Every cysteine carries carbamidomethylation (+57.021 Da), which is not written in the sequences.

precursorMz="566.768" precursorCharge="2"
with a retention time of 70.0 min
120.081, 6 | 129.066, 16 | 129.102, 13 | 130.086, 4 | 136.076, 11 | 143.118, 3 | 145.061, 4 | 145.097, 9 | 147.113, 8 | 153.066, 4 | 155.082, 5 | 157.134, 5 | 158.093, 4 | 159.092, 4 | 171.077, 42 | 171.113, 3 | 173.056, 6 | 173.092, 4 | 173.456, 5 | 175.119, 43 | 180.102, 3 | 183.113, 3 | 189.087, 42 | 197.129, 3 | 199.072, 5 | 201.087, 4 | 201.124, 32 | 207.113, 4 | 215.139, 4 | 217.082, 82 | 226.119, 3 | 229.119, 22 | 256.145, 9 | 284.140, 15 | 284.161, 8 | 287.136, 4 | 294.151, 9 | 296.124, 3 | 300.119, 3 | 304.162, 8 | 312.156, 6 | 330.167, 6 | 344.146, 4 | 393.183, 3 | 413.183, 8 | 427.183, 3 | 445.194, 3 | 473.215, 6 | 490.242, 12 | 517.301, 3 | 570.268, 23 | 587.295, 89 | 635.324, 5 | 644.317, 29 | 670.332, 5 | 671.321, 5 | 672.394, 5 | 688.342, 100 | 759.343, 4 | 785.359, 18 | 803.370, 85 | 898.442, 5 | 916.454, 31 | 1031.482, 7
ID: TDIDTPWER (very strong)
Modifications: none
Molecular formula: C49H73N13O18
Calculated mass: 1131.5197 Da
Explained intensity: 75%
Bond coverage: 8 of 8
Taxon: Fusobacterium nucleatum
Residues whose order the peaks leave open: none
Identified fragments: 158.093 y1-NH3, 159.092 immonium W, 175.119 y1, 189.087 a2, 199.072 b2-H2O, 201.124 int(DI-CO), 217.082 b2, 229.119 int(DI), 256.145 int(PW-CO), 284.140 int(PW), 287.136 y2-NH3, 294.151 y4++, 304.162 y2, 312.156 b3-H2O, 330.167 b3, 344.146 int(DID), 393.183 y6-H2O++, 413.183 int(PWE), 427.183 b4-H2O, 445.194 b4, 473.215 y3-NH3, 490.242 y3, 570.268 y4-NH3, 587.295 y4, 670.332 y5-H2O, 671.321 y5-NH3, 688.342 y5, 785.359 y6-H2O, 803.370 y6, 898.442 y7-H2O, 916.454 y7, 1031.482 y8

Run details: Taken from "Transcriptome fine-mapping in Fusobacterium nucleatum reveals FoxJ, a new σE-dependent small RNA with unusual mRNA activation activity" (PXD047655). The specimen is from Fusobacterium nucleatum subsp. nucleatum ATCC 23726. The study maps transcript 5' and 3' ends in Fusobacterium nucleatum and characterises FoxJ, a sigma E-dependent small RNA. Proteomics compared cells overexpressing FoxJ from a plasmid with empty-plasmid controls, by analysis of an excised SDS gel band and by label-free total proteome analysis. Protease for the digest: trypsin. For these measurements the instrument was Orbitrap Fusion and fragmentation was done by HCD.